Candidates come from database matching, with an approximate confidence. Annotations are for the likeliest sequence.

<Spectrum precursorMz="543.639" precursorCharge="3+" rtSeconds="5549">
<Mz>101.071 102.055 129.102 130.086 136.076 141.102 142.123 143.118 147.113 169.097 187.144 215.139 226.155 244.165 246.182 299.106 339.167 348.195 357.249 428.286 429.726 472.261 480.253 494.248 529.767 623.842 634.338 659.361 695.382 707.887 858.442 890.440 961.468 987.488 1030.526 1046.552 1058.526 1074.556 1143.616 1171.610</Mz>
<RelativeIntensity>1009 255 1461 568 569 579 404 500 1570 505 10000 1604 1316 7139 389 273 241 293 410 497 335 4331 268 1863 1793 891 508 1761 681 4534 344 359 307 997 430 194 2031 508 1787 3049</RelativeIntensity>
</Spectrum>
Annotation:
102.055: E immonium
129.102: y1-H2O+
130.086: y1-NH3+
136.076: Y immonium
141.102: int. PA-CO
147.113: y1+
169.097: int. PA
187.144: a2+
215.139: b2+
226.155: y2-H2O+
244.165: y2+
357.249: y3+
428.286: y4+
472.261: y13+++
623.842: y11++
659.361: y12++
707.887: y13++
Putative peptide: TLPAIRAGEYEALPK
Confidence: 0.99
Modifications: none
Formula: C74H121N19O22
Monoisotopic mass: 1627.8934 Da
Share of listed intensity explained: 67%
Backbone bonds with an ion: 7 of 14
Taxon: Homo sapiens
Precursor neutral mass: 1627.895 Da

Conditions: In terms of species, the sample is from Homo sapiens. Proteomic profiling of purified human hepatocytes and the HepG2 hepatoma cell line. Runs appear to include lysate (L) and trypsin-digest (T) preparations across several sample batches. Recorded for this sample: method: Q Exactive, LC-MS/MS. For digestion, trypsin was used. Dissociation method: HCD.